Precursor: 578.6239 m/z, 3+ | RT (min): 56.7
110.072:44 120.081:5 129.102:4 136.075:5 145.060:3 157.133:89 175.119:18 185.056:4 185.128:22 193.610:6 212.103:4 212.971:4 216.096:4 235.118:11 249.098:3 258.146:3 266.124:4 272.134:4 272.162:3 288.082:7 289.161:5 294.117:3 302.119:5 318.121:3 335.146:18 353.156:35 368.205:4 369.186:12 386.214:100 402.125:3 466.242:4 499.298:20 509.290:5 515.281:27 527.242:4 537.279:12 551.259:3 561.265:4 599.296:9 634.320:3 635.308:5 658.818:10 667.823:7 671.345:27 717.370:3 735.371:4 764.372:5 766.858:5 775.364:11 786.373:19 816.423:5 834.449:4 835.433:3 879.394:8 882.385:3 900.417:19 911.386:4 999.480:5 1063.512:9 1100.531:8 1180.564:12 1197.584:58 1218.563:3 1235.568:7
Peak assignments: 175.119 (y1), 289.161 (y2), 386.214 (y3), 193.610 (y3²⁺), 499.298 (y4), 671.345 (y5), 786.373 (y6), 900.417 (y7), 999.480 (y8), 1100.531 (y9), 1197.584 (y10), 599.296 (y10²⁺), 667.823 (y11²⁺), 775.364 (y13²⁺), 185.128 (b2), 272.162 (b3), 537.279 (b5), 735.371 (b7), 834.449 (b8), 1063.512 (b10), 1235.568 (b11), 272.134 (y2-NH3), 368.205 (y3-H2O), 369.186 (y3-NH3), 1180.564 (y10-NH3), 658.818 (y11-H2O²⁺), 766.858 (y13-NH3²⁺), 717.370 (b7-H2O), 157.133 (a2), 212.103 (internal PN), 216.096 (internal SQ), 235.118 (internal HP), 266.124 (internal QH), 288.082 (internal DD(+57.02)), 335.146 (internal SQH-H2O), 353.156 (internal SQH), 402.125 (internal NDD(+57.02)), 466.242 (internal LSQH), 527.242 (internal PTVND), 110.072 (imm H)
Ranking:
1. ALSQHPTVNDD(+57.02)LPNR (90%)
Theoretical neutral mass: 1732.8493 Da | Mass error: +0.4 ppm | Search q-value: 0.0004 | Source protein: Flavin-containing monooxygenase 5 (Fmo5, P97872) | Residues: 278-292 | Organism: Mus musculus | Measured neutral mass: 1732.850 Da

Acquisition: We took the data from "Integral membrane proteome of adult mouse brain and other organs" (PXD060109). Taxon: Mus musculus. Conditions of this sample: genotype: wild type; material: bladder; extract: integral membrane fraction (carbonate-extracted); time: adult. The protein sample was treated with trypsin for digestion.